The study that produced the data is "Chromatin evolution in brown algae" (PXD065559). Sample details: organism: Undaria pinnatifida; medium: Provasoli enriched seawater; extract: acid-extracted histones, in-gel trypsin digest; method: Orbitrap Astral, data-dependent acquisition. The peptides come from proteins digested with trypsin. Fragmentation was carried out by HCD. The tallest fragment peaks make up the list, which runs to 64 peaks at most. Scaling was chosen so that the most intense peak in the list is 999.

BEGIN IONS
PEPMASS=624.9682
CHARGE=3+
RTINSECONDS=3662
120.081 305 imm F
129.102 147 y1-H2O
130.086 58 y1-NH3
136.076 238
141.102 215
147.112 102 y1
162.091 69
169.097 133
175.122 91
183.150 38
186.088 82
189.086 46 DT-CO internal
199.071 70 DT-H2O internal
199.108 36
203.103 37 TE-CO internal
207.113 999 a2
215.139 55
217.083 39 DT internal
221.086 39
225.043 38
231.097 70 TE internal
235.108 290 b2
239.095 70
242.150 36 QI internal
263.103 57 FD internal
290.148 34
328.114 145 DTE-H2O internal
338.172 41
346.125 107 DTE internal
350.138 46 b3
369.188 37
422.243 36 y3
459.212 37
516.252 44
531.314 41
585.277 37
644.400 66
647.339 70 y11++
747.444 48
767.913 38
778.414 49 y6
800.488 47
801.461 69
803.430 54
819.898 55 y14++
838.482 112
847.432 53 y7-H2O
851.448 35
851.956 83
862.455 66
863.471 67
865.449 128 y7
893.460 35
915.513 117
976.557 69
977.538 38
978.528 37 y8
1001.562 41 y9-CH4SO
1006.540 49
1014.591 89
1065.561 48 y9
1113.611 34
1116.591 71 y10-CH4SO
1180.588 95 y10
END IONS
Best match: SFDTEIDSLSN(deam)QIM(ox)KK
Est. probability: 60%
Other contenders: SFDTEIDSLSNQ(deam)IM(ox)KK (prob. 40%)
From protein: ATP synthase CF0 subunit B (atpG, A0A6B7ILF6)
Location: 138-153
Precursor neutral mass: 1871.883 Da